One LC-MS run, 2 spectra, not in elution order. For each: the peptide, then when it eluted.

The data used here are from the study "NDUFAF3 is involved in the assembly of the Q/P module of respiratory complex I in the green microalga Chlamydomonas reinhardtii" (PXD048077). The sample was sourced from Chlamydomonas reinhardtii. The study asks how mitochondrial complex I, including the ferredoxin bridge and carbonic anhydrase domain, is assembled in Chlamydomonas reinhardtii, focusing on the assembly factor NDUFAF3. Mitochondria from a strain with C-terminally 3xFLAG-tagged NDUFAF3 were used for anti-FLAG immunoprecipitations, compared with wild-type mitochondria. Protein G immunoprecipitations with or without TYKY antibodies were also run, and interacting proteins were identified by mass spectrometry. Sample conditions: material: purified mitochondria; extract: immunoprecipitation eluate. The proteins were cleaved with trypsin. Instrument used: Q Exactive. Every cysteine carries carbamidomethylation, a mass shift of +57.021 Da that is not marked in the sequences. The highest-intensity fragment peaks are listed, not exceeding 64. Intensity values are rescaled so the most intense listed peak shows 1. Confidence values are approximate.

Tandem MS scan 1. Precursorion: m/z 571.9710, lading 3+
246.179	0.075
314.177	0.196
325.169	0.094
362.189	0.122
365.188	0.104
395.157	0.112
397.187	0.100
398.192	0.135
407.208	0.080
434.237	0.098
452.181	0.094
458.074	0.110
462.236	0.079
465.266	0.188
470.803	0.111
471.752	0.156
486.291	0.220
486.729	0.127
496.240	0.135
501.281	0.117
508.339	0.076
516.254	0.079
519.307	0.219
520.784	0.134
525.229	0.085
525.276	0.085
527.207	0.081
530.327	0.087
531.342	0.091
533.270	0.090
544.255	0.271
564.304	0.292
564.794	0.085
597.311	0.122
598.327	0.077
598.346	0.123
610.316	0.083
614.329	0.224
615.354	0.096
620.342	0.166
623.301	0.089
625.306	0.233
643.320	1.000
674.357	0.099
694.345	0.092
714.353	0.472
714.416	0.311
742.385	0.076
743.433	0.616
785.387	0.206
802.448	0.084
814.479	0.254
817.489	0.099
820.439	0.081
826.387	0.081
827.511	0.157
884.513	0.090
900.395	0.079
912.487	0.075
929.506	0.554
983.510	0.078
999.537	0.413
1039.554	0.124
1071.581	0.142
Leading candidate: HSTAFVAAN(+0.98)ANVLGNVK
Match confidence: 98%
Not ruled out: none close
Peak labels:
| m/z | ion |
|---|---|
| 246.18 | y2 |
| 397.19 | b4 |
| 516.25 | a5 |
| 530.33 | y5 |
| 544.26 | b5 |
| 625.31 | b6-H2O |
| 643.32 | b6 |
| 714.35 | b7 |
| 743.43 | y7 |
| 785.39 | b8 |
| 814.48 | y8 |
| 912.49 | y9-NH3 |
| 929.51 | y9 |
| 983.51 | y10-NH3 |
| 1071.58 | y11 |
Retention time: 42.7 min

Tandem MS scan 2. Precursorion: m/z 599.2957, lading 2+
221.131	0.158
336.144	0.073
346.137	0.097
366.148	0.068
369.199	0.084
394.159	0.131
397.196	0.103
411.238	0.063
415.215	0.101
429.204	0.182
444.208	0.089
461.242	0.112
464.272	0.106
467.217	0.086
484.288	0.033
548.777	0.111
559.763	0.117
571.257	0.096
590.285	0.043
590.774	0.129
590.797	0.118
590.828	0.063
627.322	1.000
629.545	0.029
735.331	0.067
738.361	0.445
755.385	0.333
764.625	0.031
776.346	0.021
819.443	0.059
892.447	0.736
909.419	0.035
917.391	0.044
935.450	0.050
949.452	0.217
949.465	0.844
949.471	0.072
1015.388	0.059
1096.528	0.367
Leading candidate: TFGHQYAFAR
Match confidence: 99%
Not ruled out: none close
Peak labels:
| m/z | ion |
|---|---|
| 221.13 | a2 |
| 548.78 | y9(2+) |
| 571.26 | b5 |
| 590.29 | p-H2O(2+) |
| 590.77 | p-NH3(2+) |
| 627.32 | y5 |
| 738.36 | y6-NH3 |
| 755.39 | y6 |
| 892.45 | y7 |
| 949.47 | y8 |
| 1096.53 | y9 |
Retention time: 29.3 min